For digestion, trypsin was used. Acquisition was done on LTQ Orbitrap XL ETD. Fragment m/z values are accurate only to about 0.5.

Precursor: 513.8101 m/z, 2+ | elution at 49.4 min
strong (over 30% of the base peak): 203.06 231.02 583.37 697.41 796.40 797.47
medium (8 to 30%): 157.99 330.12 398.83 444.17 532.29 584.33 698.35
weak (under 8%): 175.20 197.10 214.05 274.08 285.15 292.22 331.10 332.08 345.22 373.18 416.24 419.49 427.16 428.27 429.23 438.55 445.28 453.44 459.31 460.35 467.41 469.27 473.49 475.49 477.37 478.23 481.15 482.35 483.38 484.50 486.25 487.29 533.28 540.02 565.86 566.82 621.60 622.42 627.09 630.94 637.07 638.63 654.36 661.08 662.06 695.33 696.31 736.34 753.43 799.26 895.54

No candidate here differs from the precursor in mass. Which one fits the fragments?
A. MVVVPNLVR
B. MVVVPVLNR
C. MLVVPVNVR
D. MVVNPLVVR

Pick D, MVVNPLVVR. Count of matched b and y ions: 10 for A, 8 for B, 8 for C and 15 for D.

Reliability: confident
Fragment ions: 157.99 [y1-NH3]; 175.20 [y1]; 203.06 [a2]; 231.02 [b2]; 274.08 [y2]; 330.12 [b3]; 373.18 [y3]; 398.83 [y7(2+)]; 427.16 [b4-NH3]; 444.17 [b4]; 445.28 [b4+i]; 469.27 [y4-NH3]; 486.25 [y4]; 487.29 [y4+i]; 583.37 [y5]; 584.33 [y5+i]; 654.36 [b6]; 697.41 [y6]; 698.35 [y6+i]; 736.34 [b7-NH3]; 753.43 [b7]; 796.40 [y7]; 797.47 [y7+i]; 895.54 [y8]